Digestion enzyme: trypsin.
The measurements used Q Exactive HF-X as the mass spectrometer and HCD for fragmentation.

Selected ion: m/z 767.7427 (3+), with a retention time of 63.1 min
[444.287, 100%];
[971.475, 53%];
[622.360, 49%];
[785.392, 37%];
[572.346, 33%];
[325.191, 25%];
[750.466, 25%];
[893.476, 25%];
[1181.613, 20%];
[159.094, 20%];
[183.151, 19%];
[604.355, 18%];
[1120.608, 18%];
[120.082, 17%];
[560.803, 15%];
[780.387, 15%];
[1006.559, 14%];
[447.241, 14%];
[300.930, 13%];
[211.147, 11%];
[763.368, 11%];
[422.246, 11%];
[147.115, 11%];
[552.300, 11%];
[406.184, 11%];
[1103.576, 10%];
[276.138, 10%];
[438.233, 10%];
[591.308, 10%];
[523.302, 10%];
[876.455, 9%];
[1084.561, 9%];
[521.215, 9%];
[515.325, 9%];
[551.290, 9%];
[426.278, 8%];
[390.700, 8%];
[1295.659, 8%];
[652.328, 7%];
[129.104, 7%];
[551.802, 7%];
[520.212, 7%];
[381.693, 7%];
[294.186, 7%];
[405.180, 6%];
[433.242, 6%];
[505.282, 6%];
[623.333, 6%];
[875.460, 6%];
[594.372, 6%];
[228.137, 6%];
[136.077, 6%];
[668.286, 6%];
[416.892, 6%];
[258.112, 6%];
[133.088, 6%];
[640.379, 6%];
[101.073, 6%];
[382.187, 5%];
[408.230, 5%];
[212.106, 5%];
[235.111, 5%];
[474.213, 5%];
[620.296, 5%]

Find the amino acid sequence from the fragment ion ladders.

Precursor: m/z 767.7427; charge: 3+; neutral mass: 2300.206 Da.

y ions read from the C-terminal end; the starting point is water plus a proton (19.018):
y1 147.115: +128.097 = K
y2 294.186: +147.071 = F
y3 422.246: +128.060 = Q
y4 551.290: +129.044 = E
y6 785.392: +234.102 = possibly A + Y, or F + S, or H + P (order not shown)
y7 971.475: +186.083 = W
y8 1084.561: +113.086 = L/I
y9 1181.613: +97.052 = P
y10 1295.659: +114.046 = N
Whole peptide (MH+) minus the last y ion: 1005.55 = residues not identified by this step

With a proton (1.007) as the starting point, the b ladder from the N-terminus reads:
b ion 652.328: +651.321 = residues not identified by this step
b ion 780.387: +128.059 = Q
b ion 893.476: +113.089 = L/I
b ion 1006.559: +113.083 = L/I
b ion 1120.608: +114.049 = N

Together the steps give [651.321 Da]QLLNPLW[234.102 Da]EQFK, with each open stretch written as its mass. L stands for leucine or isoleucine, which have the same mass.

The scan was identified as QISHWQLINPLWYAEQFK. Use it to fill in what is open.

- QISHW: calculated 651.313, observed 651.321
- YA: calculated 234.100, observed 234.102
The peptide's calculated mass is 2300.174 Da.

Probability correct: 99%
Fragment assignments: 147.115 = y1, 294.186 = y2, 422.246 = y3, 551.290 = y4, 785.392 = y6, 971.475 = y7, 1084.561 = y8, 1181.613 = y9, 591.308 = y9 2+, 1295.659 = y10, 652.328 = b5, 780.387 = b6, 390.700 = b6 2+, 893.476 = b7, 447.241 = b7 2+, 1006.559 = b8, 1120.608 = b9, 560.803 = b9 2+, 129.104 = y1-H2O, 763.368 = b6-NH3, 381.693 = b6-H2O 2+, 382.187 = b6-NH3 2+, 875.460 = b7-H2O, 876.455 = b7-NH3, 438.233 = b7-H2O 2+, 1103.576 = b9-NH3, 551.802 = b9-H2O 2+, 101.073 = a1, 183.151 = PL-CO internal, 211.147 = PL internal, 212.106 = NP internal, 228.137 = IN internal, 235.111 = YA internal, 258.112 = EQ internal, 276.138 = QF internal, 325.191 = INP internal, 405.180 = EQF internal, 120.082 = Imm-F, 136.077 = Imm-Y, 159.094 = Imm-W